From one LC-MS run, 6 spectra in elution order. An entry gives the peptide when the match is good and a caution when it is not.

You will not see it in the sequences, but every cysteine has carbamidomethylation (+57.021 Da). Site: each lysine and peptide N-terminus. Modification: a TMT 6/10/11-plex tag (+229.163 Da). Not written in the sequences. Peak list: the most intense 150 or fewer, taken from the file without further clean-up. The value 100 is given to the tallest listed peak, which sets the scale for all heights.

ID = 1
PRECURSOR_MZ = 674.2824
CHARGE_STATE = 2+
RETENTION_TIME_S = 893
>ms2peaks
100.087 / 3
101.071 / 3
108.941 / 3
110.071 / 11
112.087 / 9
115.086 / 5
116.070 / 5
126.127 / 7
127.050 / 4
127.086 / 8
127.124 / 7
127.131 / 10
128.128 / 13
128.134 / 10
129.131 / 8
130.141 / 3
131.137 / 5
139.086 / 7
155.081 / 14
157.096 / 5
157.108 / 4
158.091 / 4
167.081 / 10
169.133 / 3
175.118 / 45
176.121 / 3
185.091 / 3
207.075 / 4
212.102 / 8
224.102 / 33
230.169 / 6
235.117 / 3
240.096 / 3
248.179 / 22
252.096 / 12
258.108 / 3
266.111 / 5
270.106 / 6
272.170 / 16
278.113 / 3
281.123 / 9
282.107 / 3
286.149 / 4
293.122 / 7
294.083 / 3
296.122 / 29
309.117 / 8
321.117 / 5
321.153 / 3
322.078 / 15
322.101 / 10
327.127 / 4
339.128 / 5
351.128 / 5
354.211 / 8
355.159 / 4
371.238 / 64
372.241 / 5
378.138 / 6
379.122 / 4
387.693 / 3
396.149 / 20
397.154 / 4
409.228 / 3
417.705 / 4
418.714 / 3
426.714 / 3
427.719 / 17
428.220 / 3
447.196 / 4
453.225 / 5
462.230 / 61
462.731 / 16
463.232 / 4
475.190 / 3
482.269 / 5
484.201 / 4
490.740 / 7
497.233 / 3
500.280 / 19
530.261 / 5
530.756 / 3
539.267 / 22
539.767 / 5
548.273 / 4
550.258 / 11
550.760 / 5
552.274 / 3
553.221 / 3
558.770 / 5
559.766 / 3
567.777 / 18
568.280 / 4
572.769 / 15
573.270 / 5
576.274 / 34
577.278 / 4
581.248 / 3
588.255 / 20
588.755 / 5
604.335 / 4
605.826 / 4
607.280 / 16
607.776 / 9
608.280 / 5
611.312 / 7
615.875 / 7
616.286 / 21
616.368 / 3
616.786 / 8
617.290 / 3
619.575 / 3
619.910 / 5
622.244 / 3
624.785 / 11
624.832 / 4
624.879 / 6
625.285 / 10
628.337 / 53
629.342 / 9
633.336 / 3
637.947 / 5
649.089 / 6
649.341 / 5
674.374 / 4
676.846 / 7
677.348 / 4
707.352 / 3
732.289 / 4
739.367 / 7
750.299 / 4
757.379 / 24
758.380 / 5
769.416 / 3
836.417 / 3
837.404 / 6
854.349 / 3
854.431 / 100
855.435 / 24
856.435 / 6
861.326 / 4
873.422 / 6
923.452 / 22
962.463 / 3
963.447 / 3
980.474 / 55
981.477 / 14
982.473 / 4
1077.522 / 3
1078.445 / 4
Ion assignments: -
What it could be: unidentified

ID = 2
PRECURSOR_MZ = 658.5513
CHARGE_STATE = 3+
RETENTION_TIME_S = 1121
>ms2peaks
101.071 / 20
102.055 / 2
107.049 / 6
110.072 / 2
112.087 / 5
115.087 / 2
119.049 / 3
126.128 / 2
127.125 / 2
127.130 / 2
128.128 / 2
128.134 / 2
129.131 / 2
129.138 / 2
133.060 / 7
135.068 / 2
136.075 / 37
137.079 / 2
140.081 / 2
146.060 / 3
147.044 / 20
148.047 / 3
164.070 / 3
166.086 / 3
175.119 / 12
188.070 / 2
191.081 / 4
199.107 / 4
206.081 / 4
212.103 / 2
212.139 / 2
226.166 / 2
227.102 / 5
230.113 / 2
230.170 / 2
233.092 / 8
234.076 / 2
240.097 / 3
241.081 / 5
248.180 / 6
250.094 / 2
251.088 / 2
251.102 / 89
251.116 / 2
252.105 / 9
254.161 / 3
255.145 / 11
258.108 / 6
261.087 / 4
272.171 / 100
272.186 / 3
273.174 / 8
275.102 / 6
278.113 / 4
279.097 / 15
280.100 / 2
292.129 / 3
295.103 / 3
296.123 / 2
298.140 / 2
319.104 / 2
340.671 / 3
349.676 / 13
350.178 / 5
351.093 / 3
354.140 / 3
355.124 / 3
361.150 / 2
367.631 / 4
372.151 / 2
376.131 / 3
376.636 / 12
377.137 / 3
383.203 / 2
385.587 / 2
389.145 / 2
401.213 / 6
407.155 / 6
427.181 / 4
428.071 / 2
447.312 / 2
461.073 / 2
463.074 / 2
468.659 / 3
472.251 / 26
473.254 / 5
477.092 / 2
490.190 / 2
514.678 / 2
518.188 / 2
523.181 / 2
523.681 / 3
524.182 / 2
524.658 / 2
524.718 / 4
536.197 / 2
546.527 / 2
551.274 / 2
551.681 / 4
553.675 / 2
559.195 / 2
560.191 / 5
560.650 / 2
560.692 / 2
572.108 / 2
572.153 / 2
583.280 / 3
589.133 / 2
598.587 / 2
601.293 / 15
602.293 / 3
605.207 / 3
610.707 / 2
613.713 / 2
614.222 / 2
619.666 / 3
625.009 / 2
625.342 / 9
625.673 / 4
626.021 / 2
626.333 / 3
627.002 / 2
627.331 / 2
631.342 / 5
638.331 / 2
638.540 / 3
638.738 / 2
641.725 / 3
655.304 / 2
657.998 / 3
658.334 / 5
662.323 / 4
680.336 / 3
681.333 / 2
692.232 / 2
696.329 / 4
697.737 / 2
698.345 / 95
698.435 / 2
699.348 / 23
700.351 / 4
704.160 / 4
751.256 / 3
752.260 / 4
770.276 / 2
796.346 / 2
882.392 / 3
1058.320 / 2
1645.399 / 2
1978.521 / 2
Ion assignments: -
What it could be: no reliable match

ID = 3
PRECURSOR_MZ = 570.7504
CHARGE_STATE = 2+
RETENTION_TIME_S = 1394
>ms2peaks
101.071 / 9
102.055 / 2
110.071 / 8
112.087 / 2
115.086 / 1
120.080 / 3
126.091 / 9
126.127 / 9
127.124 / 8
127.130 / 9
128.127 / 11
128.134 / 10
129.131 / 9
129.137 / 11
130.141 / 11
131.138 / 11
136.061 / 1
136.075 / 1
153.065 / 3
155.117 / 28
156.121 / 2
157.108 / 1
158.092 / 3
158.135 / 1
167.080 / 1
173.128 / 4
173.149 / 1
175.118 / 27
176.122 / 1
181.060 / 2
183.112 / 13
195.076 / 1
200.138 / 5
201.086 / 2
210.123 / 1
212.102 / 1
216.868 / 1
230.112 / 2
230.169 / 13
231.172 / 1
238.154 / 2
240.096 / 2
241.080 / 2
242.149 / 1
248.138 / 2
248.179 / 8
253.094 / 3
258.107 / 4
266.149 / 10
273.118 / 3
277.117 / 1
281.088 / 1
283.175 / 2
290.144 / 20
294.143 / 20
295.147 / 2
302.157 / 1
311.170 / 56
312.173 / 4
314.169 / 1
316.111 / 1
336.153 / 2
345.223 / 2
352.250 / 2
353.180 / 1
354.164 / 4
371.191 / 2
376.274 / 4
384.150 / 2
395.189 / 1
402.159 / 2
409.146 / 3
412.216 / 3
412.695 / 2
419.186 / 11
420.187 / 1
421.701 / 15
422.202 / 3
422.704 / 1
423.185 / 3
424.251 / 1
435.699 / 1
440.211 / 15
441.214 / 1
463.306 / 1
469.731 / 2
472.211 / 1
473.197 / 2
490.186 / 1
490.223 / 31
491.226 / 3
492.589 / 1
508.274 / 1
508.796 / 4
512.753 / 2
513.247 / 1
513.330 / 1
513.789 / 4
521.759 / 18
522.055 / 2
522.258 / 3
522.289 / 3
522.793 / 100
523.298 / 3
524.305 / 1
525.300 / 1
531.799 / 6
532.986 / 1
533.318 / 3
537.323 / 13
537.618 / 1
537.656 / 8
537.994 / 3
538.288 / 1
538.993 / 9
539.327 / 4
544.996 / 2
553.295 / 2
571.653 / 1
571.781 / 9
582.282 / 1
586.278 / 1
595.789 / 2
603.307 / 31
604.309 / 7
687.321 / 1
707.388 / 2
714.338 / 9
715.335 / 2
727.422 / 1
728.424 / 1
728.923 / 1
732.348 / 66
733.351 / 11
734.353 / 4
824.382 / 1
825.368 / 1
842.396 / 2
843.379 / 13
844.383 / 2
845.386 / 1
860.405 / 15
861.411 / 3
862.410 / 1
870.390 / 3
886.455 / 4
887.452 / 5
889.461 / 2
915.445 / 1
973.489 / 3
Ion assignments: -
What it could be: unknown

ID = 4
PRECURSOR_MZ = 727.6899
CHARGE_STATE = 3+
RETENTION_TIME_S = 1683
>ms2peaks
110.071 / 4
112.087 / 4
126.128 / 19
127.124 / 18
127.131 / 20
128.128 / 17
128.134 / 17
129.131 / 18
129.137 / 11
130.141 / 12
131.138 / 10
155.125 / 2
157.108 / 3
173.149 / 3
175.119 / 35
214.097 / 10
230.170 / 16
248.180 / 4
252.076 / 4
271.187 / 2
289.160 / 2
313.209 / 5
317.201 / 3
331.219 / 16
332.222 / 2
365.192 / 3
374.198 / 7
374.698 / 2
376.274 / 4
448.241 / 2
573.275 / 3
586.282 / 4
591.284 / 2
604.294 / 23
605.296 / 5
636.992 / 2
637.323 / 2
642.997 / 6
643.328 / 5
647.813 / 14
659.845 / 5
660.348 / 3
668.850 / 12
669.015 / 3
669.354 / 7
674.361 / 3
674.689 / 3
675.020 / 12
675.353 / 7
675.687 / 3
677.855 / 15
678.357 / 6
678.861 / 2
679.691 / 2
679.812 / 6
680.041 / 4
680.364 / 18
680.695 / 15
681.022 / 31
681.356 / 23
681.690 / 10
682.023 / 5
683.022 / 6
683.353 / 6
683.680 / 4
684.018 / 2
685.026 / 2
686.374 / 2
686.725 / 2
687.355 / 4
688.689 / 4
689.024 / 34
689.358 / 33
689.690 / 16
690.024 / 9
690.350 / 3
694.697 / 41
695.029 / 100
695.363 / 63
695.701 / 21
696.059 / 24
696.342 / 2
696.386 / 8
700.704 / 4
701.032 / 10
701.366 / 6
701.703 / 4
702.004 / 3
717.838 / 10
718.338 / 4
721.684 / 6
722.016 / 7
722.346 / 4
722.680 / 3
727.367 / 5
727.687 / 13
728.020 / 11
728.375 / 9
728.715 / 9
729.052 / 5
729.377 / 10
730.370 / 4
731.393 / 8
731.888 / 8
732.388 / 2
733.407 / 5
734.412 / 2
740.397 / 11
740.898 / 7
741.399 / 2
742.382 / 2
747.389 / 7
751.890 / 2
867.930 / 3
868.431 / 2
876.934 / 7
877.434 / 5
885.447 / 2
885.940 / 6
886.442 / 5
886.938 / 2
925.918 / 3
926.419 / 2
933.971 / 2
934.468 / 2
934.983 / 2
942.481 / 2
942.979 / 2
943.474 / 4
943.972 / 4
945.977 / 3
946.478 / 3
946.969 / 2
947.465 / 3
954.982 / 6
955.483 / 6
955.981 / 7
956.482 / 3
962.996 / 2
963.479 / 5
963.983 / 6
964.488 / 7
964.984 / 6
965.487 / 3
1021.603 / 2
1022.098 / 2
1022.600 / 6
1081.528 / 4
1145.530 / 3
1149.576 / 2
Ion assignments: 175.119 (y1 +R), 331.219 (y2 +R), 747.389 (y6), 374.198 (y6++), 740.397 (y10++), 317.201 (b1 +S), 448.241 (b2 +M), 717.838 (b8++), 925.918 (b12++), 157.108 (y1-H2O), 313.209 (y2-H2O), 729.377 (y6-H2O), 365.192 (y6-H2O++), 731.393 (y10-H2O++), 731.888 (y10-NH3++), 604.294 (b4-H3PO4), 668.850 (b8-H3PO4++), 742.382 (b9-H3PO4++), 876.934 (b12-H3PO4++), 954.982 (b13-H3PO4++), 695.029 (prec-H3PO4+++), 721.684 (prec-H2O+++), 727.687 (prec+++), 733.407 (int PKYD), 112.087 (imm. R-NH3), 230.170 (whole tag), 126.128 (reporter), 127.124 (reporter), 127.131 (reporter), 128.128 (reporter), 128.134 (reporter), 129.131 (reporter), 129.137 (reporter), 130.141 (reporter), 131.138 (reporter), 332.222 (y2 isotope), 374.698 (y6++ isotope), 605.296 (b4-H3PO4 isotope), 669.354 (b8-H3PO4++ isotope), 695.363 (prec-H3PO4+++ isotope), 695.701 (prec-H3PO4+++ 2nd isotope), 718.338 (b8++ isotope), 722.016 (prec-H2O+++ isotope), 722.346 (prec-H2O+++ 2nd isotope), 722.680 (prec-H2O+++ 3rd isotope), 728.020 (prec+++ isotope), 732.388 (y10-NH3++ isotope), 734.412 (int PKYD isotope), 740.898 (y10++ isotope), 741.399 (y10++ 2nd isotope), 877.434 (b12-H3PO4++ isotope), 926.419 (b12++ isotope), 955.483 (b13-H3PO4++ isotope), 955.981 (b13-H3PO4++ 2nd isotope), 956.482 (b13-H3PO4++ 3rd isotope)
What it could be:
#1 SMSS[Phospho]PKYDFPGDRR (confident, 98%)
Mass error: -0.6 ppm; Source protein: Pleckstrin homology domain-containing family A member 6 isoform X1 (plekha6, A0AC58GSS8)

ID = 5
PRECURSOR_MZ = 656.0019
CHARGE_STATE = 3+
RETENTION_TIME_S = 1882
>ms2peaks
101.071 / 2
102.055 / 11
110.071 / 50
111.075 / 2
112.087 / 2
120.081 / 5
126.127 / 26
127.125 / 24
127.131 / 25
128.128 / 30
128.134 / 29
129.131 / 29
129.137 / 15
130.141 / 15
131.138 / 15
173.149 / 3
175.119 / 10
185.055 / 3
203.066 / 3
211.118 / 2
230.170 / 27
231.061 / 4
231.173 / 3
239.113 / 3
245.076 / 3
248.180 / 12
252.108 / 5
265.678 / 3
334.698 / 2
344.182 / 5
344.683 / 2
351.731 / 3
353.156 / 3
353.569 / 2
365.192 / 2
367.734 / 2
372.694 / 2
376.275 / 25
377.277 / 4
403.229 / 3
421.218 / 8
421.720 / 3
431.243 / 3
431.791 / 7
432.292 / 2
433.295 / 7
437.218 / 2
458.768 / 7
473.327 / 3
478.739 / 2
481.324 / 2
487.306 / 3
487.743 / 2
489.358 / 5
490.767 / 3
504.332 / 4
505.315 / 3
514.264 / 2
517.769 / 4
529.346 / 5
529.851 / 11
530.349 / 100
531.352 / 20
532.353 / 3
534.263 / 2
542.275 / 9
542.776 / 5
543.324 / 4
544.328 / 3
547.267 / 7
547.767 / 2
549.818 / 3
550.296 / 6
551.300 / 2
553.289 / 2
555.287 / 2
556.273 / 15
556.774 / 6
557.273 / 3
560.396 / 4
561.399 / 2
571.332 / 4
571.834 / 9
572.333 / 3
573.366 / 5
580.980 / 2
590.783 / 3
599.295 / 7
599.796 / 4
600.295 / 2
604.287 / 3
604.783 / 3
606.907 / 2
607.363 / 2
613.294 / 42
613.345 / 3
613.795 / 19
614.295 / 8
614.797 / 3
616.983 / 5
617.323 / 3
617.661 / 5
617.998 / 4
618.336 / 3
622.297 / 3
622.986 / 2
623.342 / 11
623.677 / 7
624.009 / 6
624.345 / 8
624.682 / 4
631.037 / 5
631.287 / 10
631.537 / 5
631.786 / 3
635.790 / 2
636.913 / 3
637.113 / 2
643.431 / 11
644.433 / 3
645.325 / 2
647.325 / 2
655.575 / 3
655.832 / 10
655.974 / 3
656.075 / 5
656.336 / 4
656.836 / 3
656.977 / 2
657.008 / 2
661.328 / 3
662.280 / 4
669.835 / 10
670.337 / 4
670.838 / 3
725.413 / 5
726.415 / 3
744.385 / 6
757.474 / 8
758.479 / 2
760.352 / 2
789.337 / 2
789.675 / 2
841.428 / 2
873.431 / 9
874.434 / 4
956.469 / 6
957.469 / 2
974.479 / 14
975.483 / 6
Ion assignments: 376.275 (y1 +K), 433.295 (y2 +G), 530.349 (y3 +P), 265.678 (y3++), 643.431 (y4 +I), 757.474 (y5 +N), 431.243 (b2 +SN), 662.280 (b9++), 613.345 (b4-H3PO4), 744.385 (b5-H3PO4), 873.431 (b6-H3PO4), 974.479 (b7-H3PO4), 556.273 (b8-H3PO4++), 613.294 (b9-H3PO4++), 669.835 (b10-H3PO4++), 623.342 (prec-H3PO4+++), 211.118 (int TH-CO), 239.113 (int TH), 252.108 (int HN), 353.156 (int THN), 365.192 (int HNI), 102.055 (imm. E), 110.071 (imm. H), 230.170 (whole tag), 126.127 (reporter), 127.125 (reporter), 127.131 (reporter), 128.128 (reporter), 128.134 (reporter), 129.131 (reporter), 129.137 (reporter), 130.141 (reporter), 131.138 (reporter), 111.075 (imm. H isotope), 231.173 (whole tag isotope), 377.277 (y1 isotope), 531.352 (y3 isotope), 532.353 (y3 2nd isotope), 556.774 (b8-H3PO4++ isotope), 557.273 (b8-H3PO4++ 2nd isotope), 613.795 (b9-H3PO4++ isotope), 614.295 (b9-H3PO4++ 2nd isotope), 614.797 (b9-H3PO4++ 3rd isotope), 623.677 (prec-H3PO4+++ isotope), 624.009 (prec-H3PO4+++ 2nd isotope), 624.345 (prec-H3PO4+++ 3rd isotope), 644.433 (y4 isotope), 670.337 (b10-H3PO4++ isotope), 670.838 (b10-H3PO4++ 2nd isotope), 758.479 (y5 isotope), 874.434 (b6-H3PO4 isotope), 975.483 (b7-H3PO4 isotope)
What it could be:
#1 SNLS[Phospho]METHNIPGK (fairly confident, 95%)
Mass error: +2.1 ppm; Source protein: Junctional adhesion molecule A (f11r.2, A3KNL2)

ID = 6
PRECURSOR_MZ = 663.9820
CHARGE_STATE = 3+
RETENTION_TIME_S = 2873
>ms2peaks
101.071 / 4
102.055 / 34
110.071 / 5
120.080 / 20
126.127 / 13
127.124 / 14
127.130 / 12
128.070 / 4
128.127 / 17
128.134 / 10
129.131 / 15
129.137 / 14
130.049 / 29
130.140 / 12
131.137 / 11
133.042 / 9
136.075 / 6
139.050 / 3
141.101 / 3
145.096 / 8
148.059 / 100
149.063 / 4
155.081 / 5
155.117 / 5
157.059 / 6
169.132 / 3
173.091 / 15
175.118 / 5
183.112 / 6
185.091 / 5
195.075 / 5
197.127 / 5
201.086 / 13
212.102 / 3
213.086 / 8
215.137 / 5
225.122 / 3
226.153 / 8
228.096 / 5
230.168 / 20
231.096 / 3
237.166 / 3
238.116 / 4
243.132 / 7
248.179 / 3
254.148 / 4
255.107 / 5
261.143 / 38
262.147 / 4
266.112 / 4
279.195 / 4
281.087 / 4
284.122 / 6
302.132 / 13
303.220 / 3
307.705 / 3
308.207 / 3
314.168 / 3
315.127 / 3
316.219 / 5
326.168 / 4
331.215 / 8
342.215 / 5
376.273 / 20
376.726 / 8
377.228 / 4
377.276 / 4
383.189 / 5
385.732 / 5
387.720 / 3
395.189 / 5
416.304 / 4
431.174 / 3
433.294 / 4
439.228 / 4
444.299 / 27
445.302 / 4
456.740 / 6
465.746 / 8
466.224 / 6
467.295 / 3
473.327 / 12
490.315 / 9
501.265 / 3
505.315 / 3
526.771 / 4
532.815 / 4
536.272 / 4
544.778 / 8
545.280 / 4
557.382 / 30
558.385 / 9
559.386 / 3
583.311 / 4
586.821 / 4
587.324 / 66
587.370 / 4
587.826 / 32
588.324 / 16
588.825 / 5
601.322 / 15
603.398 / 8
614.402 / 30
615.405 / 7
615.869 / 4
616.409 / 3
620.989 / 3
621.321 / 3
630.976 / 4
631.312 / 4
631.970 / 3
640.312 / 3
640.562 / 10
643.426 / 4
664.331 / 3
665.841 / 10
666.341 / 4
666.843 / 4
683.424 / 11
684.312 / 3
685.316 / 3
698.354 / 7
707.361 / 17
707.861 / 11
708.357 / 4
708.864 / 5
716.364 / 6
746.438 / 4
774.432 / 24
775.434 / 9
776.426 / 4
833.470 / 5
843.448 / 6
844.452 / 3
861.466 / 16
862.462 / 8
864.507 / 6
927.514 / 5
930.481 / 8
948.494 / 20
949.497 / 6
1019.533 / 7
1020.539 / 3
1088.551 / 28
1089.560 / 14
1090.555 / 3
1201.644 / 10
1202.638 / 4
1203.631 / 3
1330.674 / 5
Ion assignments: 148.059 (y1 +E), 261.143 (y2 +L), 331.215 (b1 +T), 444.299 (b2 +L), 557.382 (b3 +L), 614.402 (b4 +G), 774.432 (b5 +C), 861.466 (b6 +S), 948.494 (b7 +S), 1019.533 (b8 +A), 130.049 (y1-H2O), 243.132 (y2-H2O), 843.448 (b6-H2O), 930.481 (b7-H2O), 1088.551 (b9-H3PO4), 1201.644 (b10-H3PO4), 1330.674 (b11-H3PO4), 303.220 (a1), 416.304 (a2), 746.438 (a5), 833.470 (a6), 284.122 (int ETA-H2O), 302.132 (int ETA), 314.168 (int AEL), 431.174 (int ETAE), 102.055 (imm. E), 133.042 (imm. C(cam)), 230.168 (whole tag), 126.127 (reporter), 127.124 (reporter), 127.130 (reporter), 128.127 (reporter), 128.134 (reporter), 129.131 (reporter), 129.137 (reporter), 130.140 (reporter), 131.137 (reporter), 149.063 (y1 isotope), 262.147 (y2 isotope), 445.302 (b2 isotope), 558.385 (b3 isotope), 559.386 (b3 2nd isotope), 615.405 (b4 isotope), 616.409 (b4 2nd isotope), 775.434 (b5 isotope), 844.452 (b6-H2O isotope), 862.462 (b6 isotope), 949.497 (b7 isotope), 1020.539 (b8 isotope), 1089.560 (b9-H3PO4 isotope), 1090.555 (b9-H3PO4 2nd isotope), 1202.638 (b10-H3PO4 isotope), 1203.631 (b10-H3PO4 2nd isotope)
What it could be:
#1 TLLGCSSAS[Phospho]IETAELE (fairly confident, 95%)
Mass error: +1.3 ppm; Source protein: Acetylserotonin O-methyltransferase-like (asmtl, Q7SXW8)

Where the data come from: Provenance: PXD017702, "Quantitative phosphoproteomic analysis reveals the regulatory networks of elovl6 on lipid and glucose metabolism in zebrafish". Taxonomy: Danio rerio. The proteins had been digested by trypsin. The fragmentation method was HCD, and the measurements were made on Q Exactive Plus.